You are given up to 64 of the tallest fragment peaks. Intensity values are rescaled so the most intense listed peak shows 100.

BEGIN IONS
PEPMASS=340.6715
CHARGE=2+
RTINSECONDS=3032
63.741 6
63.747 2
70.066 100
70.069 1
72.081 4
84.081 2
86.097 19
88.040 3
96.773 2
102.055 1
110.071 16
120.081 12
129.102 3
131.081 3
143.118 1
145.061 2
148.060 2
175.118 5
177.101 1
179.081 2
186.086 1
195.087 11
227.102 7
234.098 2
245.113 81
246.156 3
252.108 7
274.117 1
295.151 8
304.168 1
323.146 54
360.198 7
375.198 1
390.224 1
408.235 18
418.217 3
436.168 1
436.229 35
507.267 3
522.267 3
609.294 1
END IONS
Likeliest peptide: HGGAIPE (95%)
Monoisotopic mass: 679.3289 Da
Intensity explained: 83%
Backbone bonds with an ion: 5 of 6
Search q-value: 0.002
Precursor neutral mass: 679.328 Da
Matched peaks: 70.066 -> P immonium, 86.097 -> L/I immonium, 102.055 -> E immonium, 110.071 -> H immonium, 148.060 -> y1, 186.086 -> int GGA, 195.087 -> b2, 227.102 -> y2-18, 234.098 -> b3-18, 245.113 -> y2, 252.108 -> b3, 295.151 -> a4, 323.146 -> b4, 408.235 -> a5, 418.217 -> b5-18, 436.229 -> b5

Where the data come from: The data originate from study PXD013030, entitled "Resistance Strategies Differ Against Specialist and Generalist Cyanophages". Conditions of this sample: organism: Synechococcus; treatment: cyanophage infection. Enzymatic digestion was performed using trypsin. Recorded with HCD fragmentation (instrument: Q Exactive).